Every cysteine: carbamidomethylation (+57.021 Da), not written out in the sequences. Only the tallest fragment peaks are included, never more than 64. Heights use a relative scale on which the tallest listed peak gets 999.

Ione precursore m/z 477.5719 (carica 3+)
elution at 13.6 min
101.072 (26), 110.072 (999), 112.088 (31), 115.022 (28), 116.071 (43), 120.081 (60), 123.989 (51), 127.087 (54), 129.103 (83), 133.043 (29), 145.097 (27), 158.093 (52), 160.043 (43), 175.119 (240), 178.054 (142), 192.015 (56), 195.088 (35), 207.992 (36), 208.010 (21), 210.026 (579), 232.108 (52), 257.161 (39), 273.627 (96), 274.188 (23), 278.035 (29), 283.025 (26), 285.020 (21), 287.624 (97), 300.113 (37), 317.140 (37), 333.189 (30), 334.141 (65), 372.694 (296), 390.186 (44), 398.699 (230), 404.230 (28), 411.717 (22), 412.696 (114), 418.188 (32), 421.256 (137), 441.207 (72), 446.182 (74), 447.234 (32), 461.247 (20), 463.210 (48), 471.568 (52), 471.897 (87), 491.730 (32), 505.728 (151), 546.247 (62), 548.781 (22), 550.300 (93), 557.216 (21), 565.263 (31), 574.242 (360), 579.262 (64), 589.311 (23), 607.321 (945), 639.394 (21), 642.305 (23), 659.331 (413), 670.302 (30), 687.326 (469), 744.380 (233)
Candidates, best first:
1) CREQLHGEFVR	99%
PTMs: only the fixed ones; Chemical formula: C60H95N21O18S; Precursor mass error: +3.8 ppm; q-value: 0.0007; Precursor neutral mass: 1429.694 Da
Explained peaks:
101.072	imm. Q
110.072	imm. H
112.088	imm. R-NH3
120.081	imm. F
133.043	a1
158.093	y1-NH3
175.119	y1
195.088	int. HG
257.161	y2-NH3
274.188	y2
287.624	b4++
300.113	b2-NH3
317.140	b2
334.141	int. GEF
372.694	y6++
404.230	y3-NH3
412.696	b6++
418.188	a3
421.256	y3
441.207	b7++
446.182	b3
471.568	parent-H2O+++
471.897	parent-NH3+++
505.728	b8++
546.247	a4
548.781	y9-H2O++
550.300	y4
557.216	b4-NH3
574.242	b4
579.262	b9++
589.311	y5-H2O
607.321	y5
659.331	a5
670.302	b5-NH3
687.326	b5
744.380	y6

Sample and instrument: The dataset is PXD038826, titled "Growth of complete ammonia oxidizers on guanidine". The sample was obtained from Candidatus Nitrospira inopinata. The peptides result from digestion with trypsin. Measured on Q Exactive HF (HCD).